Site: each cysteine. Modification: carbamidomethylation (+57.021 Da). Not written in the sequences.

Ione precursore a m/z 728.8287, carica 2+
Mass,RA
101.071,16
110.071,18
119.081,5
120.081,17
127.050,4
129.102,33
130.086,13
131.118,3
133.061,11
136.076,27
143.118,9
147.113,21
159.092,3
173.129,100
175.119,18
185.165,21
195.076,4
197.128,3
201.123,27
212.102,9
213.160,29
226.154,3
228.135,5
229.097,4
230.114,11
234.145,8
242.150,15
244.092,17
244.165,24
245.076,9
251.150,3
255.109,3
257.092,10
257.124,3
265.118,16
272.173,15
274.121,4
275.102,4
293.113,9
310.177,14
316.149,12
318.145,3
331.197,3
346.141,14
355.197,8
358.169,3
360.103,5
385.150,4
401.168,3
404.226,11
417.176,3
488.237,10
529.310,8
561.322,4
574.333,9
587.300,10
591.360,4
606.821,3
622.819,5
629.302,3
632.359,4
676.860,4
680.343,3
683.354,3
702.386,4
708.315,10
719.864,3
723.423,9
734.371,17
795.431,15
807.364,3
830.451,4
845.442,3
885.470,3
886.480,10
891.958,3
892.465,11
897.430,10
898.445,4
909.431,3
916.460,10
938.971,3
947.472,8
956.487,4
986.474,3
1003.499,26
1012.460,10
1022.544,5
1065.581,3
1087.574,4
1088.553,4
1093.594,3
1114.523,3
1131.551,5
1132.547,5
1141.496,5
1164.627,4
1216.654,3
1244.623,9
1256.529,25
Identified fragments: y1 = 147.113, y2 = 244.165, y4 = 488.237, y5 = 587.300, y6 = 734.371, y7 = 897.430, y8 = 1012.460, y9 = 1141.496, y10 = 1256.529, b2 = 201.123, b3 = 316.149, y1-18 = 129.102, y1-17 = 130.086, y2-18 = 226.154, y3-18 = 355.197, a2 = 173.129, int(DED) = 360.103, Imm-F = 120.081, Imm-Y = 136.076
Best hit: SLDEDYFVDEPK, probability 99%
Calculated monoisotopic mass: 1455.6406 Da
Precursor error: +1.6 ppm
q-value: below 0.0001
From protein: Kinesin-like protein 6 (NEMVEDRAFT_v1g245960, A7SL10)

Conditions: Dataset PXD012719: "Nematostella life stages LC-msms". The origin of the sample is Nematostella vectensis. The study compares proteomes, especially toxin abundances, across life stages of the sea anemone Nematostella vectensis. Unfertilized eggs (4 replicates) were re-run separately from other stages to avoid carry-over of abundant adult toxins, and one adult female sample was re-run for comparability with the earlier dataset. Enzymatic digestion was performed using trypsin. Mass spectrometer Q Exactive, fragmentation HCD.